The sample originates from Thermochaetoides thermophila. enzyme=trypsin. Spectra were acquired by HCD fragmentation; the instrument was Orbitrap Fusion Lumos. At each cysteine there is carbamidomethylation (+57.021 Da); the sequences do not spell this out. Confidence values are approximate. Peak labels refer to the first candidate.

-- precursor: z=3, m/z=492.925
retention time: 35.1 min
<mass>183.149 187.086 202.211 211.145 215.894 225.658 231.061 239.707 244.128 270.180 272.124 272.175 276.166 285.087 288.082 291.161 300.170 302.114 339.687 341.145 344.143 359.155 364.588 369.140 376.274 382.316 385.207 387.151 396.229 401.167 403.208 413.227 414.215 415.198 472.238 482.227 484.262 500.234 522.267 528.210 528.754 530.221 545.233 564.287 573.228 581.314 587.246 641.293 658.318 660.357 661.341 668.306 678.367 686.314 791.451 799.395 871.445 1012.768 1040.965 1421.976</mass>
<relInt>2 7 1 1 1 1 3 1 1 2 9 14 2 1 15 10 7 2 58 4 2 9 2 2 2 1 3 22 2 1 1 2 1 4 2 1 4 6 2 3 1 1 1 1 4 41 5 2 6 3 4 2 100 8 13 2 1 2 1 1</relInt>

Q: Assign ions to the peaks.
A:
* 183.149 = int IP-CO
* 211.145 = int IP
* 231.061 = int DD
* 270.180 = int GVI
* 272.124 = int DGV
* 272.175 = a2
* 276.166 = y2
* 288.082 = int DDG
* 291.161 = y5++
* 300.170 = b2
* 302.114 = int WD
* 339.687 = y6++
* 385.207 = int DGVI
* 387.151 = int DDGV
* 396.229 = y7++
* 403.208 = int PPAH
* 413.227 = y3
* 415.198 = b3
* 484.262 = y4
* 530.221 = b4
* 564.287 = y5-NH3
* 581.314 = y5
* 587.246 = b5
* 658.318 = a6
* 660.357 = y6-H2O
* 661.341 = y6-NH3
* 668.306 = b6-H2O
* 678.367 = y6
* 686.314 = b6
* 791.451 = y7
* 799.395 = b7

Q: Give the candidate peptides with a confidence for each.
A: LWDDGVIPPAHTR - firm, 99%